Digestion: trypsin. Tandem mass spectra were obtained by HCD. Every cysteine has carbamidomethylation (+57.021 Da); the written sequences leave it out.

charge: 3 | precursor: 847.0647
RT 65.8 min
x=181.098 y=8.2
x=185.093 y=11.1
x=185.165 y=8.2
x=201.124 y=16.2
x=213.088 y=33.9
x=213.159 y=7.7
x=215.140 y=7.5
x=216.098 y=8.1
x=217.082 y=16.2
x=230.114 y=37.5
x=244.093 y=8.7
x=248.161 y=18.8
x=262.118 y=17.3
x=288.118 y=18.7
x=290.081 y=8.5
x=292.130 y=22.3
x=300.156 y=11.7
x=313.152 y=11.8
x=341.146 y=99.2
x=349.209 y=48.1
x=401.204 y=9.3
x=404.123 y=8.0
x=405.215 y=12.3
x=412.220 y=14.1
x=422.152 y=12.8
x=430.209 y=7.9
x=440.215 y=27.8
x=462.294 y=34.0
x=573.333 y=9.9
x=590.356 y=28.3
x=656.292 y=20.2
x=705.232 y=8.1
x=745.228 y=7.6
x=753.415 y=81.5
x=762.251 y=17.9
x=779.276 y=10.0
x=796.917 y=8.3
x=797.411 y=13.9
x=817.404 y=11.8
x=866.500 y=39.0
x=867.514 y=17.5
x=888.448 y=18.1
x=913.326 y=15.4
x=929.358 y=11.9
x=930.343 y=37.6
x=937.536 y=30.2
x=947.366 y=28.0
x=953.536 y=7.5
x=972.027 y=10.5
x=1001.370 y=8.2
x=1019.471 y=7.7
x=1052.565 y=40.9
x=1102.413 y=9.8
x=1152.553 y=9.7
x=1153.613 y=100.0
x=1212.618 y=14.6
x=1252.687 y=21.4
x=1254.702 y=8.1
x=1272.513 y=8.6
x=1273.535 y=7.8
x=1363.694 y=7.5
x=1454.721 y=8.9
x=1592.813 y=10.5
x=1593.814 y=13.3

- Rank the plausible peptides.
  {"FNCENGGPAPDQVTDAIYQITTK": 0.99}

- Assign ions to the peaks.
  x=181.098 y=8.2 ?
x=185.093 y=11.1 int(PD-CO)
x=185.165 y=8.2 ?
x=201.124 y=16.2 int(VT)
x=213.088 y=33.9 int(PD)
x=213.159 y=7.7 ?
x=215.140 y=7.5 int(IT)
x=216.098 y=8.1 int(EN-CO)
x=217.082 y=16.2 int(TD)
x=230.114 y=37.5 ?
x=244.093 y=8.7 int(EN)
x=248.161 y=18.8 y2
x=262.118 y=17.3 b2
x=288.118 y=18.7 int(TDA)
x=290.081 y=8.5 int(CE)
x=292.130 y=22.3 int(YQ)
x=300.156 y=11.7 int(DAI)
x=313.152 y=11.8 ?
x=341.146 y=99.2 int(PDQ)
x=349.209 y=48.1 y3
x=401.204 y=9.3 int(TDAI)
x=404.123 y=8.0 int(NCE)
x=405.215 y=12.3 int(IYQ)
x=412.220 y=14.1 ?
x=422.152 y=12.8 b3
x=430.209 y=7.9 ?
x=440.215 y=27.8 int(PDQV)
x=462.294 y=34.0 y4
x=573.333 y=9.9 y5-NH3
x=590.356 y=28.3 y5
x=656.292 y=20.2 int(PDQVTD)
x=705.232 y=8.1 b6-NH3
x=745.228 y=7.6 ?
x=753.415 y=81.5 y6
x=762.251 y=17.9 b7-NH3
x=779.276 y=10.0 b7
x=796.917 y=8.3 y14²⁺
x=797.411 y=13.9 ?
x=817.404 y=11.8 ?
x=866.500 y=39.0 y7
x=867.514 y=17.5 ?
x=888.448 y=18.1 ?
x=913.326 y=15.4 ?
x=929.358 y=11.9 b9-H2O
x=930.343 y=37.6 b9-NH3
x=937.536 y=30.2 y8
x=947.366 y=28.0 b9
x=953.536 y=7.5 ?
x=972.027 y=10.5 ?
x=1001.370 y=8.2 ?
x=1019.471 y=7.7 ?
x=1052.565 y=40.9 y9
x=1102.413 y=9.8 ?
x=1152.553 y=9.7 ?
x=1153.613 y=100.0 y10
x=1212.618 y=14.6 ?
x=1252.687 y=21.4 y11
x=1254.702 y=8.1 ?
x=1272.513 y=8.6 ?
x=1273.535 y=7.8 ?
x=1363.694 y=7.5 y12-NH3
x=1454.721 y=8.9 ?
x=1592.813 y=10.5 y14
x=1593.814 y=13.3 y14 iso1

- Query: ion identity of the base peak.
  At m/z 1153.613 the ion is y10, which denotes the last 10 residues (TDAIYQITTK), charge 1+.

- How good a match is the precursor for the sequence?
  Against the calculated m/z of 847.0638, the error is +1.0 ppm.

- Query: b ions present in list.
  b2, b3, b7 and b9.

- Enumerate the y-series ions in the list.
  y2, y3, y4, y5, y6, y7, y8, y9, y10, y11 and y14.